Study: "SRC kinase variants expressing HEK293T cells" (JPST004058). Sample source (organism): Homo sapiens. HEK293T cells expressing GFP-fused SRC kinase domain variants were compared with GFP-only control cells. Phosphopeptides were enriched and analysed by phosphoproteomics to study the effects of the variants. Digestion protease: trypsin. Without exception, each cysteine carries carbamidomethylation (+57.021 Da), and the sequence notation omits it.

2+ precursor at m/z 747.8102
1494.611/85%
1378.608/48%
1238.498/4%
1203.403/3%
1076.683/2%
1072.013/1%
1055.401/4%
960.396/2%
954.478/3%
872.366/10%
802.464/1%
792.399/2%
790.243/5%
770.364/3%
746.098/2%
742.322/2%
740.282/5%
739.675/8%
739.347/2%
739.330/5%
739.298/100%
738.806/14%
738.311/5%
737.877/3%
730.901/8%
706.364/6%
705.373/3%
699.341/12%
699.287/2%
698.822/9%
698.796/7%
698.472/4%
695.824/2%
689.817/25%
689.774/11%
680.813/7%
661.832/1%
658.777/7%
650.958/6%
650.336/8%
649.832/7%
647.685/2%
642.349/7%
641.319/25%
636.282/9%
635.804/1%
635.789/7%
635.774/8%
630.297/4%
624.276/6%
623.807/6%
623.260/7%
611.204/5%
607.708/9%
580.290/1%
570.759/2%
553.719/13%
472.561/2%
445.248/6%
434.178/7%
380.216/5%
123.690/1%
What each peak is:
- y4, 445.248
- y6 +PY, 705.373
- y7 +S[Phospho], 872.366
- y10 +AS[Phospho]K, 1238.498
- b5, 623.260
- b6 +S[Phospho], 790.243
- y10-H3PO4^2, 570.759
- b10-H2O, 1203.403
- prec-H3PO4^2, 698.822
- prec-H2O^2, 738.806
- prec-NH3^2, 739.298
- prec, 1494.611
Matches:
1) QQAS[Phospho]KS[Phospho]PYNGVR [high]
Molecular formula: C56H93N19O25P2; Theoretical neutral mass: 1493.6065 Da; Intensity explained: 43%; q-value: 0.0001; Organism: Homo sapiens; Neutral mass: 1493.606 Da; Stretches of unproven order: A3-K5, P7-Y8, N9-R12